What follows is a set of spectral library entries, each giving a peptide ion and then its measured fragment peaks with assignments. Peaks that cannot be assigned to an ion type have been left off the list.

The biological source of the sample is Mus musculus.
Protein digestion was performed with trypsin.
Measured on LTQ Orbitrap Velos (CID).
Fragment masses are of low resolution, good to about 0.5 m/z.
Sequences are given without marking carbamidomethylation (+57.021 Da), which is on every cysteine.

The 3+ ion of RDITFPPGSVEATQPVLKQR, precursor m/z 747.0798
303.25[7.4] y2
486.41[9.1] b4 or b9²⁺
544.47[10.9] y4
633.39[100.0] b5
634.44[32.6] b5 iso1
677.49[9.3] b13-H2O²⁺
686.36[14.3] b13²⁺
755.68[10.8] y14²⁺
804.28[28.4] y15²⁺
839.70[7.8] b16-H2O²⁺
867.49[33.1] b8-NH3
868.57[17.1] y7
869.60[9.4] y7 iso1
884.56[20.5] b8
969.71[20.2] y8
970.71[10.0] y8 iso1
971.56[12.4] b9
984.74[9.6] y18²⁺
1040.58[17.3] y9
1070.54[19.7] b10
1071.69[10.0] b10 iso1
1169.71[11.2] y10
1199.68[11.1] b11
Certainty: 99%